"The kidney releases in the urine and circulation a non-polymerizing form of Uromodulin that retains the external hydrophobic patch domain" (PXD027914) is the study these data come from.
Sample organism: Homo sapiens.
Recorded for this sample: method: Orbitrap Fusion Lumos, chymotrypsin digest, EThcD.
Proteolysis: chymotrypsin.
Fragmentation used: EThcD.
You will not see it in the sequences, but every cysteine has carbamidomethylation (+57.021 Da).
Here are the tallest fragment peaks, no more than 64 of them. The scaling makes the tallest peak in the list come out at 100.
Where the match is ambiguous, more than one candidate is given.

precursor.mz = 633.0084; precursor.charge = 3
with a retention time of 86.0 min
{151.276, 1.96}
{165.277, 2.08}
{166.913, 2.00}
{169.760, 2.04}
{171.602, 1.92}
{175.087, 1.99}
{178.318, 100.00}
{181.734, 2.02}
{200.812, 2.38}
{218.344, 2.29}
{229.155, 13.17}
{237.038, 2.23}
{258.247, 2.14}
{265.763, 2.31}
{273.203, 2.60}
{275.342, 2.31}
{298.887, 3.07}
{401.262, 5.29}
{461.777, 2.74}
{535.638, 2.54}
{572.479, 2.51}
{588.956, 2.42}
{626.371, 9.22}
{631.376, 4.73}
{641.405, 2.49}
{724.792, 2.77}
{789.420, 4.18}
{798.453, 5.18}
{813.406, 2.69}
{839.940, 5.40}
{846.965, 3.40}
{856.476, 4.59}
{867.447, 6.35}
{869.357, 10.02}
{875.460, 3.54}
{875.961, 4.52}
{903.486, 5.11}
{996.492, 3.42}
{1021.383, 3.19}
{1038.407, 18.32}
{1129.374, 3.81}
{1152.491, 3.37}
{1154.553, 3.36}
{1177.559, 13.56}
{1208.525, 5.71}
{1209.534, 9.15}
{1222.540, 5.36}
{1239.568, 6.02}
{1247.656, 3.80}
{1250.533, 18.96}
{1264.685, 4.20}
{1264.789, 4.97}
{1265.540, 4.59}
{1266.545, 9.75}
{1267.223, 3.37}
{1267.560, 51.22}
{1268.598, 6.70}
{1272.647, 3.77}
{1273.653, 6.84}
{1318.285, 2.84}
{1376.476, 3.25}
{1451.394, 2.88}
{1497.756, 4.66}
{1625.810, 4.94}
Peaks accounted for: 1272.65 (z11); 1497.76 (z14 +APG); 1625.81 (z15 +Q); 813.41 (z15++); 846.97 (b16++); 273.20 (c2 +VR); 401.26 (c3 +Q); 626.37 (c6 +APG); 798.45 (c15++); 1273.65 (z11+H)
Suggested sequence: VRQAPGKGLEWVSGINW
Estimated confidence: 0.90
PTMs: none
Precursor error: +1.5 ppm
Intensity explained: 11%
Backbone bonds with an ion: 5 of 16
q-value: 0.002
Species: Homo sapiens
Stretches of unproven order: V1-R2, A4-G6, K7-I15